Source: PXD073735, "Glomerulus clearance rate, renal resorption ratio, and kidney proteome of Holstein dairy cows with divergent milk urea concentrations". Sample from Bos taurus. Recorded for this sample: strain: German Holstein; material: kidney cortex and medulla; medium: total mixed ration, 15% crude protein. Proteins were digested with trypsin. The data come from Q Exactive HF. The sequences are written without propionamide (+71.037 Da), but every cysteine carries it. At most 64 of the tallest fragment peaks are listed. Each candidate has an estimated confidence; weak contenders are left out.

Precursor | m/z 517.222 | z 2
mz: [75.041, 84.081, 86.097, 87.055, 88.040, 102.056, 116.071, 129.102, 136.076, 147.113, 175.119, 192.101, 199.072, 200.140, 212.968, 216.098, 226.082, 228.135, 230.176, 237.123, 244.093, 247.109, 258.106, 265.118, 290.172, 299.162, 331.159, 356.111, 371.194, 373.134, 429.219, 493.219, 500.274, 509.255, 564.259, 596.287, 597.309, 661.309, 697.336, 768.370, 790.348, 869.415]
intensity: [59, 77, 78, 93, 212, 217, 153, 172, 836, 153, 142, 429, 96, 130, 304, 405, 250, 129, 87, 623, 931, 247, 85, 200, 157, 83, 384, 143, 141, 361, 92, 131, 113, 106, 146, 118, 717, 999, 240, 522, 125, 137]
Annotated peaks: 175.119 -> y1; 493.219 -> y5; 564.259 -> y6; 661.309 -> y7; 331.159 -> y7 2+; 790.348 -> y8; 244.093 -> b3; 373.134 -> b4; 429.219 -> y5-CH4SO; 597.309 -> y7-CH4SO; 226.082 -> b3-H2O; 87.055 -> a2; 216.098 -> a3; 102.056 -> imm E
Candidates, best first:
* GGEEPAGGGM[+15.9949]R, probability 99%
Theoretical neutral mass: 1032.4295 Da
Matched intensity: 46%
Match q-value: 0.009
Protein: Meiotic recombination protein SPO11 (SPO11, E1BMM6)
Position in protein: 30-40
Neutral mass: 1032.429 Da
Order not fixed by the main ion series: G1-E3, G7-M10